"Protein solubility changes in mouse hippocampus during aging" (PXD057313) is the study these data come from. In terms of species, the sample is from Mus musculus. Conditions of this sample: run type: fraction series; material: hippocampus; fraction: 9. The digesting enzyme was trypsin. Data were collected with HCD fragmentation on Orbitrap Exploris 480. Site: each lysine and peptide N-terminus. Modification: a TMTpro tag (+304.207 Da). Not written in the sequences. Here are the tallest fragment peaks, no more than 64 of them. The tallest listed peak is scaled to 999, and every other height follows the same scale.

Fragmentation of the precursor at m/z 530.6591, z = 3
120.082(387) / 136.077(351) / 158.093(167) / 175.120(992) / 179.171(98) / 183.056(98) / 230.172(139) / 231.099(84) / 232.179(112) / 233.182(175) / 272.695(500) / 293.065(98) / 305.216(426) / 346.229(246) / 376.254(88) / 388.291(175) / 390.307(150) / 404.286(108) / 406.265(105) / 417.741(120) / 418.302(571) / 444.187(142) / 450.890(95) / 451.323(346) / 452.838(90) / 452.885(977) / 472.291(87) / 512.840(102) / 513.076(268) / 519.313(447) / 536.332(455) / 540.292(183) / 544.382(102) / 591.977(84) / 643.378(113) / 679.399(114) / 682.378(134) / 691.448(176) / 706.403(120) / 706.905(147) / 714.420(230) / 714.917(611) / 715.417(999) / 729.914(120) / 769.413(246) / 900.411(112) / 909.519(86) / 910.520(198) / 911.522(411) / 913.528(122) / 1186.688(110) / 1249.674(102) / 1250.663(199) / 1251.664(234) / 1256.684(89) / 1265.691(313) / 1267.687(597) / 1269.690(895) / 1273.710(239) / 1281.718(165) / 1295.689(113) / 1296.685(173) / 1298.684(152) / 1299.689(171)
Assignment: VDYSITKR [0.95]
Modified residues: only the fixed ones
Chemical formula: C59[13C]14H122N14[15N]4O20
Monoisotopic mass: 1588.9434 Da
Precursor mass error: +7.6 ppm
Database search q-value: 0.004
Protein match: Transformer-2 protein homolog alpha (Tra2a, Q6PFR5)
Location: 190-197
Observed mass: 1588.955 Da
Residues whose order the peaks leave open: I5-K7
Fragment assignments: y1 175.120, y6^2+ 536.332, y7 1186.688, b1 404.286, b2 519.313, b3 682.378, b4 769.413, y1-NH3 158.093, y3-NH3 691.448, y3-NH3^2+ 346.229, imm(Y) 136.077, tag ion 305.216